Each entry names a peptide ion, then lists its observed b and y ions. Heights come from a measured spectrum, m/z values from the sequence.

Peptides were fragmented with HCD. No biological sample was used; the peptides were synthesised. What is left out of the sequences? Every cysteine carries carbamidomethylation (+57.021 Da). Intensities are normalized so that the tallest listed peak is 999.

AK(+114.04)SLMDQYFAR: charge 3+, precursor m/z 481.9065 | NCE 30
175.119/240 = y1
246.156/290 = y2
278.648/50 = y4^2
314.182/110 = b2
323.173/20 = b5^2
342.677/20 = y5^2
380.687/80 = b6^2
393.224/969 = y3
401.214/90 = b3
514.298/390 = b4
556.288/999 = y4
645.339/250 = b5
684.346/260 = y5
760.366/120 = b6
799.373/220 = y6
888.424/130 = b7
930.414/50 = y7

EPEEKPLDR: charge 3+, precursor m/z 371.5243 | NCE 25
175.119/171 = y1
227.103/13 = b2
250.645/237 = y4^2
290.146/158 = y2
314.692/223 = y5^2
379.214/92 = y6^2
403.230/184 = y3
443.735/171 = y7^2
492.261/53 = y8^2
500.283/999 = y4
628.378/39 = y5

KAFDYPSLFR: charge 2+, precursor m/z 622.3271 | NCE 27
175.119/70 = y1
200.139/180 = b2
322.187/40 = y2
347.208/110 = b3
462.235/360 = b4
522.303/50 = y4
619.356/799 = y5
625.298/180 = b5
782.420/839 = y6
897.446/360 = y7
922.467/30 = b8
1044.515/909 = y8
1069.535/40 = b9
1115.552/999 = y9